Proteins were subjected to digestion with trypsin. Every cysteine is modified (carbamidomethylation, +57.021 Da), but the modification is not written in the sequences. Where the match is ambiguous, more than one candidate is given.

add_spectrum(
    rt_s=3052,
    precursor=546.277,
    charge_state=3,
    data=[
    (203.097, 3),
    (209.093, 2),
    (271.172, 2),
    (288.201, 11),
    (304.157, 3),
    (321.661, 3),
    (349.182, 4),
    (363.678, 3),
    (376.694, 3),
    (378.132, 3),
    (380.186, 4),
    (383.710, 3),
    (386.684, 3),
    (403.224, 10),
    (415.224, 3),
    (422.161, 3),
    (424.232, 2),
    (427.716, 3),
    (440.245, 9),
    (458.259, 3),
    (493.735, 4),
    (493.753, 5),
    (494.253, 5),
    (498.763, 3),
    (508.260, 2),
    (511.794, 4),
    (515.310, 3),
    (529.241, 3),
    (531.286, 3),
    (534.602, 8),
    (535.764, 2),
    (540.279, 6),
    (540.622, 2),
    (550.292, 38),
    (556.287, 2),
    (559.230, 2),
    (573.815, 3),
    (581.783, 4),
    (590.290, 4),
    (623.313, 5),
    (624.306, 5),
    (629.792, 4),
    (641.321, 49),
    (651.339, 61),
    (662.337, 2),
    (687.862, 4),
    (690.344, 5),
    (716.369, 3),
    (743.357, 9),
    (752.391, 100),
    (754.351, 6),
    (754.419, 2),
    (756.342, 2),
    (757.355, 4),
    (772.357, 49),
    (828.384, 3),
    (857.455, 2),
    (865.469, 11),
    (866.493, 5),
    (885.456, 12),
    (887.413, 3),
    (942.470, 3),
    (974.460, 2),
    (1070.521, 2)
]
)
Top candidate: KDPVGGSMITTFDIR [near certain]
Modified residues: none
Chemical formula: C71H117N19O23S
Calculated monoisotopic mass: 1635.8290 Da
Intensity explained: 76%
Backbone bonds with an ion: 8 of 14
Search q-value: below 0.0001
Observed mass: 1635.809 Da
Fragment assignments: 752.391 [y6] | 651.339 [y5] | 641.321 [b7] | 772.357 [b8] | 550.292 [y4] | 885.456 [b9] | 288.201 [y2] | 865.469 [y7] | 403.224 [y3] | 440.245 [b4] | 754.351 [b8-18] | 540.279 [precursor-18^3] | 623.313 [b7-18] | 494.253 [b10^2 isotope] | 493.753 [b10^2] | 624.306 [b7-17] | 590.290 [y11-18^2] | 386.684 [b8^2] | 529.241 [PVGGSM internal] | 376.694 [y6^2] | 498.763 [y8^2] | 424.232 [y7-18^2] | 271.172 [y2-17] | 1070.521 [b11-17] | 535.764 [b11-17^2]